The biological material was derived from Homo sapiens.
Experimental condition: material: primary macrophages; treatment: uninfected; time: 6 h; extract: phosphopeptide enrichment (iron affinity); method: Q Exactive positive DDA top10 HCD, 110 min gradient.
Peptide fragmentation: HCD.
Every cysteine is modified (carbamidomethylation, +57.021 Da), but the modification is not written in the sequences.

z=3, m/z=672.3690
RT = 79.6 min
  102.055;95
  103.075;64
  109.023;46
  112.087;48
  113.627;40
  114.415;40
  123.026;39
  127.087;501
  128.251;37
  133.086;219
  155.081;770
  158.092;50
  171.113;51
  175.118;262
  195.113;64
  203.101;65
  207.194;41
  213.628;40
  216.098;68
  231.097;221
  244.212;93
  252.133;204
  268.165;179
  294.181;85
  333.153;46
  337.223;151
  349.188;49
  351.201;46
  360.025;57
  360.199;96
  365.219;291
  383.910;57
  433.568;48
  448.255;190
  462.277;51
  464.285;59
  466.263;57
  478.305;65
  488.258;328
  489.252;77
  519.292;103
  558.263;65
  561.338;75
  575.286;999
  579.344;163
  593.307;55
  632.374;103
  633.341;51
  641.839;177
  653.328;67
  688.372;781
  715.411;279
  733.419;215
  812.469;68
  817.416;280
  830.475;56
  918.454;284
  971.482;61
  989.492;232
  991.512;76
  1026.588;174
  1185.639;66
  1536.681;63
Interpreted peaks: y1 +R = 175.118; y3 +NA = 360.199; y4 +Q = 488.258; y5 +S = 575.286; y6 +L = 688.372; y7 +E = 817.416; y8 +T = 918.454; y9 +A = 989.492; y11 +PV = 1185.639; y11++ = 593.307; y12++ +P = 641.839; b2 +GP = 155.081; b3 +P = 252.133; b4 +P = 349.188; b6 +GL = 519.292; b7 +L = 632.374; b8 +T = 733.419; b9 +P = 830.475; b11 +PV = 1026.588; y1-NH3 = 158.092; y5-NH3 = 558.263; y9-H2O = 971.482; b8-H2O = 715.411; b9-H2O = 812.469; a2 = 127.087; GL internal = 171.113; PP internal = 195.113; TE-CO internal = 203.101; SQ internal = 216.098; TE internal = 231.097; PGL internal = 268.165; PPV internal = 294.181; PPGL internal = 365.219; PPVAT internal = 466.263; PPGLLT internal = 579.344; Imm-E = 102.055; Imm-R-NH3 = 112.087
Peptide candidates:
* GPPPGLLTPPVATELSQNAR (0.99)
Mods: none | Elemental formula: C89H147N25O28 | Monoisotopic mass: 2014.0847 Da | Precursor mass error: +0.2 ppm | Bonds covered: 15 of 19 | Residues the ladder does not order: G1-P2, G5-L6, P10-V11, N18-A19